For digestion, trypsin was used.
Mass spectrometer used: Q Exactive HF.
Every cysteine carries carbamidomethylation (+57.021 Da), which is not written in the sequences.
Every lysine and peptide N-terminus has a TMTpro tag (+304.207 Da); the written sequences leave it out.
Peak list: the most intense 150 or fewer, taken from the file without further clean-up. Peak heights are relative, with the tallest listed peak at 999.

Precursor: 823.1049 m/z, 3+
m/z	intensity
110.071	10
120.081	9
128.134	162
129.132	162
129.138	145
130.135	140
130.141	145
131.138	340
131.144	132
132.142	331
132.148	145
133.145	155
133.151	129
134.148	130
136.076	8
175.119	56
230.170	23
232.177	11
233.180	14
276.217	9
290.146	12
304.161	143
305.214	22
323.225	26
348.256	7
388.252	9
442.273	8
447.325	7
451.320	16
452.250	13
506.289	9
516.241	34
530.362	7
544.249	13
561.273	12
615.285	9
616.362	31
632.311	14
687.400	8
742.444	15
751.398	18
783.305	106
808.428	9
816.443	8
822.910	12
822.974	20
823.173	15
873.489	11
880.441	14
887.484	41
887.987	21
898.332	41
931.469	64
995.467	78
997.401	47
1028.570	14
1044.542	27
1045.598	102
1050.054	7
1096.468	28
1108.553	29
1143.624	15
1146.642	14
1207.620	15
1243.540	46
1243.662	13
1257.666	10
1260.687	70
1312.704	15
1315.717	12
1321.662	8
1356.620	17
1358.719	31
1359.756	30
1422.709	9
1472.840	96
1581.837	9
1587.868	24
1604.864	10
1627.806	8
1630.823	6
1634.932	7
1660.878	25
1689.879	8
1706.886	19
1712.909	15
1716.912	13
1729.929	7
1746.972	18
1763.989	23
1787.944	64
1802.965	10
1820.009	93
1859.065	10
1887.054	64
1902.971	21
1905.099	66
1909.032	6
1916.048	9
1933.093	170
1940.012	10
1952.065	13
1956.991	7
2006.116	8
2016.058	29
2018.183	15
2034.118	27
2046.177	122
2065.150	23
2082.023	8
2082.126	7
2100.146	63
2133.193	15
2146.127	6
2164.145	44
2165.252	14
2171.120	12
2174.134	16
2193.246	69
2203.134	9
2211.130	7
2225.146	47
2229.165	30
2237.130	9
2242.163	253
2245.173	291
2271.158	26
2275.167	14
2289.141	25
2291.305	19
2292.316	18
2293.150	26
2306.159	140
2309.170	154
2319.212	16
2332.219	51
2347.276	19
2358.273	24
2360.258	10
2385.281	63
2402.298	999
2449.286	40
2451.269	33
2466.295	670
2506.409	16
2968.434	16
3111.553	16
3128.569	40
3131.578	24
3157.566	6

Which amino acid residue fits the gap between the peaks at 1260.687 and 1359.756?
The residue mass of valine (V) is 99.068, which matches the gap of 99.069.

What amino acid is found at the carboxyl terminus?
R, that is, arginine.

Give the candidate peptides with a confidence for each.
M(ox)LDAEDIVNTPKPDER
P(correct): 99%

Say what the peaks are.
131.138: reporter, 132.142: reporter, 129.132: reporter, 128.134: reporter, 133.145: reporter, 129.138: reporter, 130.141: reporter, 132.148: reporter, 304.161: y2, 130.135: reporter, 131.144: reporter, 134.148: reporter, 133.151: reporter, 1045.598: y6, 1472.840: y10, 995.467: b6, 1260.687: y8, 931.469: b6-CH4SO, 1787.944: y13, 2100.146: b14-CH4SO, 175.119: y1, 2164.145: b14, 516.241: y4, 1358.719: b10-CH4SO, 616.362: b3-CH4SO, 1359.756: y9, 1108.553: b7, 2016.058: y15, 1587.868: y11, 305.214: whole tag, 1902.971: y14, 751.398: b4, 1143.624: b8-CH4SO, 1207.620: b8, 2275.167: b15-H2O, 1028.570: y6-NH3, 880.441: b5, 1146.642: y7, 452.250: b1, 1952.065: b12, 1243.662: y8-NH3, 1716.912: y12, 1257.666: b9-CH4SO, 1422.709: b10, 687.400: b4-CH4SO, 816.443: b5-CH4SO, 1321.662: b9, 2146.127: b14-H2O